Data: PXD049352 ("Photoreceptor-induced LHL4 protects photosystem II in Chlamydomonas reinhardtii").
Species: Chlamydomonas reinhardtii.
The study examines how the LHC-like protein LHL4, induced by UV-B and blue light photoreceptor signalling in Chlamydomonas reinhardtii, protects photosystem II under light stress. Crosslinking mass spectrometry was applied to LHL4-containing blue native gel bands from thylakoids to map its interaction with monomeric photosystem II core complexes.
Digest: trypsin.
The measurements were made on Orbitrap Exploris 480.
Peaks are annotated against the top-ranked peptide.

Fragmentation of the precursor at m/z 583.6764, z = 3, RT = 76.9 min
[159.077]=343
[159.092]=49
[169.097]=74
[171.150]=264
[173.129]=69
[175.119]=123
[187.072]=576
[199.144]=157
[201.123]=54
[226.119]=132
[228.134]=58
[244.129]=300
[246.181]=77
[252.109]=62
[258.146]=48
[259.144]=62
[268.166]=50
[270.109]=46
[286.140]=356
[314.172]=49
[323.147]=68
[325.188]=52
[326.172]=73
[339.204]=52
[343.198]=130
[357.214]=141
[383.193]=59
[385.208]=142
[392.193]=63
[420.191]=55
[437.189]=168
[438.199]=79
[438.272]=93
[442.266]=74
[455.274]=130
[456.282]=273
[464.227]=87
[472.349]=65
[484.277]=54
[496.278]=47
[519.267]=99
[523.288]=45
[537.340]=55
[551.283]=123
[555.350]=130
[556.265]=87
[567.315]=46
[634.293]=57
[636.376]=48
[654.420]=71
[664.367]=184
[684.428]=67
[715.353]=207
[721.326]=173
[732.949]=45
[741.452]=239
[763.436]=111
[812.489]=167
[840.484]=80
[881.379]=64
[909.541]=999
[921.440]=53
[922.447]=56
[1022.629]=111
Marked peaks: 246.181 (y(2) +VK) | 472.349 (y(4) +LI) | 684.428 (y(6) +PD) | 741.452 (y(7) +G) | 812.489 (y(8) +A) | 909.541 (y(9) +P) | 455.274 (y(9)++) | 1022.629 (y(10) +I) | 187.072 (b(2) +GE) | 286.140 (b(3) +V) | 385.208 (b(4) +V) | 484.277 (b(5) +V) | 840.484 (b(8) +DKI) | 496.278 (b(10)-NH3++) | 159.077 (a(2)) | 258.146 (a(3)) | 357.214 (a(4)) | 456.282 (a(5)) | 169.097 (internal PA) | 171.150 (internal VV-CO) | 199.144 (internal VV) | 226.119 (internal PAG) | 244.129 (internal DK) | 270.109 (internal GPD) | 314.172 (internal VVD) | 326.172 (internal PDL) | 339.204 (internal IPAG) | 343.198 (internal VDK) | 383.193 (internal GPDL) | 438.199 (internal PAGPD) | 442.266 (internal VVDK) | 551.283 (internal PAGPDL)
Top hit: GEVVVDKIPAGPDLIVK (near certain)
Modifications: none
Monoisotopic mass: 1748.0084 Da
Mass error: -0.6 ppm
Share of listed intensity explained: 68%
Cleavages seen: 11 of 16
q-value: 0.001